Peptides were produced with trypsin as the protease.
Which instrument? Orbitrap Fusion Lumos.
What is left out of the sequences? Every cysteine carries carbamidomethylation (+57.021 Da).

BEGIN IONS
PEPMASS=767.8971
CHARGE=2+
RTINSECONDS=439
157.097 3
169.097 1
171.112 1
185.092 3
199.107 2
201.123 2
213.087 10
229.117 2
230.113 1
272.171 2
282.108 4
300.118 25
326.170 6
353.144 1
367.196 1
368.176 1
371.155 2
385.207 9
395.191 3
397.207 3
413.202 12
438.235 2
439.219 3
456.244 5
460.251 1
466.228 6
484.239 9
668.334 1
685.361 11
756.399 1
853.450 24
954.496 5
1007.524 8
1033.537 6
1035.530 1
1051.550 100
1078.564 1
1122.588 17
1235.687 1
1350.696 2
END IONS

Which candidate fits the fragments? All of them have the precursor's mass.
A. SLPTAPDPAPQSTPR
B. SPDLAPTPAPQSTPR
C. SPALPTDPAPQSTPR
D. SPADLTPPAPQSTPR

Answer: B

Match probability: 0.99
Assigned peaks: y10 (1051.550), b3 (300.118), y8 (853.450), y11 (1122.588), b4 (413.202), y6 (685.361), internal PD (213.087), a4 (385.207), b5 (484.239), b5-18 (466.228), internal PDL (326.170), y10-18 (1033.537), a5 (456.244), y9 (954.496), b3-18 (282.108), internal PDLA (397.207), b2 (185.092), a2 (157.097), b4-18 (395.191), y13 (1350.696), y2 (272.171), internal PT (199.107), internal DL-28 (201.123), internal DL (229.117), internal PT-28 (171.112), y6-17 (668.334), internal APTP (367.196), y7 (756.399), internal AP (169.097), y4 (460.251)